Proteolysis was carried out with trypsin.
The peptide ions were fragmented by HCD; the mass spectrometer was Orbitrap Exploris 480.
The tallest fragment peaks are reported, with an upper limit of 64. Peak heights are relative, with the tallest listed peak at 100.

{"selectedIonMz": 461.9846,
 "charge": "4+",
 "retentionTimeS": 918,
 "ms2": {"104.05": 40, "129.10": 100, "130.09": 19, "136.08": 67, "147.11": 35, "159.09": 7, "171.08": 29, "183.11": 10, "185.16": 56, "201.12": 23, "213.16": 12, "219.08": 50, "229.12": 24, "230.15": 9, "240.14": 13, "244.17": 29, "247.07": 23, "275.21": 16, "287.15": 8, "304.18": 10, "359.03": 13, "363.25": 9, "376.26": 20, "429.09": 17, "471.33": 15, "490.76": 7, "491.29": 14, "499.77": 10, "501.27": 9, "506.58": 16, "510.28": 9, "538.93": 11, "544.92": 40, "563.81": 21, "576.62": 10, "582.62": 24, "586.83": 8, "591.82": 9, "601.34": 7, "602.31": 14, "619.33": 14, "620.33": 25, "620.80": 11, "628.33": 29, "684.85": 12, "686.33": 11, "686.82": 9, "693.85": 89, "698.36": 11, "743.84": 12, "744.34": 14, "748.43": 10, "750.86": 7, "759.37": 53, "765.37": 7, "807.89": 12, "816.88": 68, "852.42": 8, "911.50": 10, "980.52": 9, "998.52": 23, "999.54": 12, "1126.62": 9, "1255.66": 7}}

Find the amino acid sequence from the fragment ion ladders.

With a charge of 4+, the precursor at m/z 461.9846 amounts to 1843.909 Da as a neutral molecule.

y ladder from the C-terminus, baseline water + proton = 19.018:
y1 147.11: +128.09 = K
y2 275.21: +128.10 = K
y3 376.26: +101.05 = T
y4 491.29: +115.03 = D
y5 620.33: +129.04 = E
y6 748.43: +128.10 = K
y7 911.50: +163.07 = Y
y8 998.52: +87.02 = S
y9 1126.62: +128.10 = K
y10 1255.66: +129.04 = E
End of the y ladder to MH+: 589.26 = residues left unassigned

Sequence with mass gaps: {589.26}EKSYKEDTKK.

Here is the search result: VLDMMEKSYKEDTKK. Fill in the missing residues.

The gap of 589.26 is VLDMM, calculated 589.260.
Whole peptide: calculated 1843.906 Da, measured 1843.909.

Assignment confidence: very strong, 99%
Interpreted peaks:
104.05	M immonium
129.10	y1-H2O
130.09	y1-NH3
136.08	Y immonium
147.11	y1
185.16	a2
201.12	internal LD-CO
213.16	b2
219.08	internal DM-CO
229.12	internal LD
230.15	internal TK
247.07	internal DM
275.21	y2
376.26	y3
490.76	y8-H2O++
491.29	y4
499.77	y8++
506.58	y12+++
544.92	y13+++
563.81	y9++
582.62	y14+++
602.31	y5-H2O
619.33	y10-H2O++
620.33	y5
628.33	y10++
684.85	y11-H2O++
693.85	y11++
748.43	y6
750.86	y12-NH3++
759.37	y12++
807.89	y13-H2O++
816.88	y13++
911.50	y7
980.52	y8-H2O
998.52	y8
1126.62	y9
1255.66	y10